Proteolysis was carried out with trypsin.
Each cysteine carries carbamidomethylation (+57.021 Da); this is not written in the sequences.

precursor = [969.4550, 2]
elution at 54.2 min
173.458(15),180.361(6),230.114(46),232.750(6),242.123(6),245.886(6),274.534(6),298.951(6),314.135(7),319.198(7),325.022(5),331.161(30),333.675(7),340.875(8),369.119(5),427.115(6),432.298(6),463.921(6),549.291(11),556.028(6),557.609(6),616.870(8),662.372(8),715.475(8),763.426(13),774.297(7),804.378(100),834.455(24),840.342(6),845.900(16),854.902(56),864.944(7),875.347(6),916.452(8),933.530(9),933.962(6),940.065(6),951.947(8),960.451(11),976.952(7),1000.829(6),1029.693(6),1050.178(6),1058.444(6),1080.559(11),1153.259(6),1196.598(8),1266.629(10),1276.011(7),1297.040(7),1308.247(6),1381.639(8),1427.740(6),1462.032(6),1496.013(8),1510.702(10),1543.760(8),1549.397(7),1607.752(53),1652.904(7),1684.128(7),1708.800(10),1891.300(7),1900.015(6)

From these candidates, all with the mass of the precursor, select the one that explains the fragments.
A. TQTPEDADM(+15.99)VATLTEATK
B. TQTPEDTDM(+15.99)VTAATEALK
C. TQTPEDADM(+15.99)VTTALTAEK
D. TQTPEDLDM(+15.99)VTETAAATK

Pick A, TQTPEDADM(+15.99)VATLTEATK.

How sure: 99%
Peak identities: 230.11 b2; 314.14 b3-NH3; 319.20 y3; 331.16 b3; 549.29 y5; 662.37 y6; 763.43 y7; 804.38 y15++; 834.46 y8; 840.34 b8-H2O; 845.90 y16-H2O++; 854.90 y16++; 933.53 y9; 960.45 precursor-H2O++; 1080.56 y10; 1266.63 y12; 1381.64 y13; 1510.70 y14; 1543.76 y15-CH4SO; 1607.75 y15; 1708.80 y16